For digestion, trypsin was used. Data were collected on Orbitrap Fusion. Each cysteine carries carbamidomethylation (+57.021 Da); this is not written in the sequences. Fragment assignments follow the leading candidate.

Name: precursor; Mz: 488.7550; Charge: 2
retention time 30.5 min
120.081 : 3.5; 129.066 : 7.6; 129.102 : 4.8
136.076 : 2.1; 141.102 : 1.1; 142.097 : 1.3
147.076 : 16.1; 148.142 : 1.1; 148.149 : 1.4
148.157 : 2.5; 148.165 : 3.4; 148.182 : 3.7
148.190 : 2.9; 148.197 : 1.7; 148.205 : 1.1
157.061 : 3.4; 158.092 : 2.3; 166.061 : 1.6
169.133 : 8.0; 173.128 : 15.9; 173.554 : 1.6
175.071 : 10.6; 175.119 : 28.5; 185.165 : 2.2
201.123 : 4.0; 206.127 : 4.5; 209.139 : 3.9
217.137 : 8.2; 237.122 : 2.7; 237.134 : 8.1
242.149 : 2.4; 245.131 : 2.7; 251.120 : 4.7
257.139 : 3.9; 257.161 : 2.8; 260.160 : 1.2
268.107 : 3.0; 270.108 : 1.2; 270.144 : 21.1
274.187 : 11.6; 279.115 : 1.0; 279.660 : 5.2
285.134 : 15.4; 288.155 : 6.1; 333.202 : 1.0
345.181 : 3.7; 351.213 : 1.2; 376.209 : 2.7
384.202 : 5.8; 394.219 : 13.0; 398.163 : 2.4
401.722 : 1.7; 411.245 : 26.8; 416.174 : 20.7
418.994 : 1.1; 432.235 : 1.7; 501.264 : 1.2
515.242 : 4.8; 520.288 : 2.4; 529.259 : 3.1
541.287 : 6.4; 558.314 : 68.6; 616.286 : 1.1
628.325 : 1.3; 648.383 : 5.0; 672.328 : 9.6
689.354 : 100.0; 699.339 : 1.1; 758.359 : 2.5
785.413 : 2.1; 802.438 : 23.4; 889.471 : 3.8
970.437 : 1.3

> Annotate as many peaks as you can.
y1: 175.119
y2: 274.187
y3: 411.245
y4: 558.314
y4++: 279.660
y5: 689.354
y5++: 345.181
y6: 802.438
y6++: 401.722
y7: 889.471
b2: 175.071
b3: 288.155
y1-NH3: 158.092
y2-NH3: 257.161
y3-NH3: 394.219
y4-NH3: 541.287
y5-NH3: 672.328
y6-NH3: 785.413
b2-H2O: 157.061
b3-H2O: 270.144
a2: 147.076
a3: 260.160
SI-CO internal: 173.128
SI internal: 201.123
HV-CO internal: 209.139
IM-CO internal: 217.137
HV internal: 237.134
IM internal: 245.131
MF-CO internal: 251.120
FH-CO internal: 257.139
MF internal: 279.115
FH internal: 285.134
FHV internal: 384.202
MFH internal: 416.174
MFHV internal: 515.242
IMFH internal: 529.259
immonium F: 120.081

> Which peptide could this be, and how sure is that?
SSIMFHVR
Estimated probability: 99%